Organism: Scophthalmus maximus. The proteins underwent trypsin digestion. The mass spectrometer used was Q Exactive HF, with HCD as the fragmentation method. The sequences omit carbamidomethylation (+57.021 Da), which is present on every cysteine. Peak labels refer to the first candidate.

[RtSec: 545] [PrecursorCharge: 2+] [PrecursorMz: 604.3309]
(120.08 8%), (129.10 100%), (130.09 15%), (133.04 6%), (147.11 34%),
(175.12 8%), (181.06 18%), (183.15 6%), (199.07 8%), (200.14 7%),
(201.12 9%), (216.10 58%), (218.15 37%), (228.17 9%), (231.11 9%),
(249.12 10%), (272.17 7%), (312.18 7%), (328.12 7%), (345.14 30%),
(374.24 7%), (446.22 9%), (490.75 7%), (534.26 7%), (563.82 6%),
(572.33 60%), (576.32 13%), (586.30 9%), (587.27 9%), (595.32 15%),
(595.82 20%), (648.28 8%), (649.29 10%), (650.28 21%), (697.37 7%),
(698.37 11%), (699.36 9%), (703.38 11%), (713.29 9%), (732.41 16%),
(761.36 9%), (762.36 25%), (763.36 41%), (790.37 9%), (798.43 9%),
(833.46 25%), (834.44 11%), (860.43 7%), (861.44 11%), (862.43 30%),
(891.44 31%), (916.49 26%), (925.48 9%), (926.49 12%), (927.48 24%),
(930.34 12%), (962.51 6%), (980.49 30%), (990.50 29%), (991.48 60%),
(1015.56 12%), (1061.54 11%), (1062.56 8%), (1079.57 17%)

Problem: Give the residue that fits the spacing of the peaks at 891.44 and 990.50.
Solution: The spacing of 99.06 matches valine (V), whose residue mass is 99.07.

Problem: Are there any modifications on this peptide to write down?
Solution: Yes, oxidation on M3.

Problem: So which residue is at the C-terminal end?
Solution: It is lysine (K).

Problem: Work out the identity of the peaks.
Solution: 129.10: y(1)-H2O, 130.09: y(1)-NH3, 147.11: y(1), 200.14: y(2)-H2O, 201.12: y(2)-NH3, 218.15: y(2), 228.17: b(2), 374.24: y(4), 446.22: b(9)^2, 490.75: y(10)^2, 572.33: p-CH4SO^2, 576.32: y(6), 595.32: p-H2O^2, 595.82: p-NH3^2, 703.38: b(7), 732.41: y(8), 833.46: y(9), 891.44: b(9), 916.49: y(10)-CH4SO, 962.51: a(10), 980.49: y(10), 990.50: b(10), 1015.56: y(11)-CH4SO, 1061.54: b(11), 1079.57: y(11)

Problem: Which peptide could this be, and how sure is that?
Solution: KVM[Oxidation]TGVAMGVAK [99%]

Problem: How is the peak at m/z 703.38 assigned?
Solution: You are looking at b(7) at m/z 703.38, which corresponds to the first 7 residues (KVMTGVA), charge 1+.

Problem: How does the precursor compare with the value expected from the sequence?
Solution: Calculation gives m/z 604.3305, hence an error of +0.7 ppm.

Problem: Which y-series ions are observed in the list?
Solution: y1, y2, y4, y6, y8, y9, y10 and y11.

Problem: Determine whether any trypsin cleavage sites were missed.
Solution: The peptide has 1, after K1.